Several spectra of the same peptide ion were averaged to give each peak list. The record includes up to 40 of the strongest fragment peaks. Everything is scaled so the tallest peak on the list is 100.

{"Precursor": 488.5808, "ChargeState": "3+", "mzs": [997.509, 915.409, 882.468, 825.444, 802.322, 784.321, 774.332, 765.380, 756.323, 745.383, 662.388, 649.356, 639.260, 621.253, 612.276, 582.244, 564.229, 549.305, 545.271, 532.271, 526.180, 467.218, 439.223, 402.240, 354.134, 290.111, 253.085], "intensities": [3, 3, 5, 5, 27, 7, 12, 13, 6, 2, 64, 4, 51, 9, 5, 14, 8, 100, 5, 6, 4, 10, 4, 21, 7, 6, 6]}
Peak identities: y3 402.240, y4 549.305, y5 662.388, y6 825.444, y7 882.468, b2 253.085, b3 354.134, b4 467.218, b5 582.244, b6 639.260, b7 802.322, b8 915.409, y4-NH3 532.271, b5-H2O 564.229, b6-H2O 621.253, b7-H2O 784.321, a4 439.223, a7 774.332
Putative peptide: HDTIDGYLFNIR
Conf.: 0.99
Other candidates: nothing close
Mods: none | Molecular formula: C66H98N18O20 | Theoretical neutral mass: 1462.7205 Da | Matched intensity: 88% | Bond coverage: 8 of 11

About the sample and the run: Organism: Zea mays. Precursors were fragmented using CID.